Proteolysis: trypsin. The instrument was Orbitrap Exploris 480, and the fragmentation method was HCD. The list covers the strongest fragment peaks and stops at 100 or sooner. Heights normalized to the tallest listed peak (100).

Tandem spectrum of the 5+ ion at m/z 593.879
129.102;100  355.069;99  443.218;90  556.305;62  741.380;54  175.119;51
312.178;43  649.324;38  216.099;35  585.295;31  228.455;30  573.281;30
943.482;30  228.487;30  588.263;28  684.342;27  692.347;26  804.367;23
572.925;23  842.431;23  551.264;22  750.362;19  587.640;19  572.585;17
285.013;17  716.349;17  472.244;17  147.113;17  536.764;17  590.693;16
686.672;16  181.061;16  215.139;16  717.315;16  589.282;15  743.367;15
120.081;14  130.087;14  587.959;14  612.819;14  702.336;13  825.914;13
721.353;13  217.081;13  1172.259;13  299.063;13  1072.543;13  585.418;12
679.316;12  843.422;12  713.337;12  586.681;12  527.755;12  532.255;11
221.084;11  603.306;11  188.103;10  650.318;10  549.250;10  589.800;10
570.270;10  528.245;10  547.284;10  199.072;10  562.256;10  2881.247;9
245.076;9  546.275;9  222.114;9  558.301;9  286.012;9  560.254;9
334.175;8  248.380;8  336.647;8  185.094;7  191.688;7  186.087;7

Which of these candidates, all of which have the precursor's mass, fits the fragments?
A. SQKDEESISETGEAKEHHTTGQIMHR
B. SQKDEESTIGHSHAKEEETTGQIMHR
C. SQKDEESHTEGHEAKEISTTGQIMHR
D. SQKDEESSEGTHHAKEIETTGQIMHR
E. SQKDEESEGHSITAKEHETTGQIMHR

The answer is SQKDEESSEGTHHAKEIETTGQIMHR, option D.

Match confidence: confident, 99%
Identified fragments: 175.12 = y1, 188.10 = a2, 199.07 = b2-NH3, 216.10 = b2, 222.11 = y3 2+, 312.18 = y2, 334.18 = y5-NH3 2+, 443.22 = y3, 472.24 = y8 2+, 527.76 = y9-H2O 2+, 528.25 = y9-NH3 2+, 536.76 = y9 2+, 556.31 = y4, 588.26 = b5, 649.32 = y17 3+, 692.35 = y18 3+, 717.32 = b6, 721.35 = y19 3+, 741.38 = y6, 750.36 = y20 3+, 825.91 = y14 2+, 842.43 = y7, 943.48 = y8